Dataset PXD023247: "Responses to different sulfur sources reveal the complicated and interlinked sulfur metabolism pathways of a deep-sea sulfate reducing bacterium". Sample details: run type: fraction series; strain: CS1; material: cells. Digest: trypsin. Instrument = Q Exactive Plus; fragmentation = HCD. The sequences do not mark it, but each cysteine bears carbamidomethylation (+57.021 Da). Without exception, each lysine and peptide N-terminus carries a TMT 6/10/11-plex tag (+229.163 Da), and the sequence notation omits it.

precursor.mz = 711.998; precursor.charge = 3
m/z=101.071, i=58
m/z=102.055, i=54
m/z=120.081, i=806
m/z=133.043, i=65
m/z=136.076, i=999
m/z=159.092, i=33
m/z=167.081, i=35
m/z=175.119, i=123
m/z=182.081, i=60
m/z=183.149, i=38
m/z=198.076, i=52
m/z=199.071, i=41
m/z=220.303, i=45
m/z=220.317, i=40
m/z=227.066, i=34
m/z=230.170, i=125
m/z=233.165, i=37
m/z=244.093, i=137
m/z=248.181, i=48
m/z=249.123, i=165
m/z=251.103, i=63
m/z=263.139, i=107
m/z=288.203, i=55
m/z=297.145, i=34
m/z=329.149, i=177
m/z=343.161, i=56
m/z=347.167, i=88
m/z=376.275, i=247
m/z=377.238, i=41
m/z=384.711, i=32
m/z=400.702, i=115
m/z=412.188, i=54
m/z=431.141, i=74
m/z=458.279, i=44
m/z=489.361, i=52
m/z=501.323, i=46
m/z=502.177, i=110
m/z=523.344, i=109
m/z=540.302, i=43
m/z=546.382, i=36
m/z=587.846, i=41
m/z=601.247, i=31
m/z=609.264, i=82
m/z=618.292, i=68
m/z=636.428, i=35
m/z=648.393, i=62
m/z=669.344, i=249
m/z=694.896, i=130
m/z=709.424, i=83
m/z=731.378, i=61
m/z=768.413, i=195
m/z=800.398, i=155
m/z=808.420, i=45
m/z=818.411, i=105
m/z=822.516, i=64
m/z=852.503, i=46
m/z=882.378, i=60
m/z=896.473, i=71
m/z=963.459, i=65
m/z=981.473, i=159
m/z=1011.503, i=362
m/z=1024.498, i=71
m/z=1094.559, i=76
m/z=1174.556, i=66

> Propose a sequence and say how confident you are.
LTGFCSEVECIFDGDR
Reliability: 99%

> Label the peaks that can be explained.
* 175.119 = y1
* 347.167 = y3
* 609.264 = y5
* 882.378 = y7
* 501.323 = b3
* 648.393 = b4
* 808.420 = b5
* 1024.498 = b7
* 102.055 = imm. E
* 120.081 = imm. F
* 133.043 = imm. C(cam)
* 230.170 = whole tag

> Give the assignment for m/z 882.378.
The ion at m/z 882.378 is y7, corresponding to the last 7 residues (CIFDGDR), charge 1+.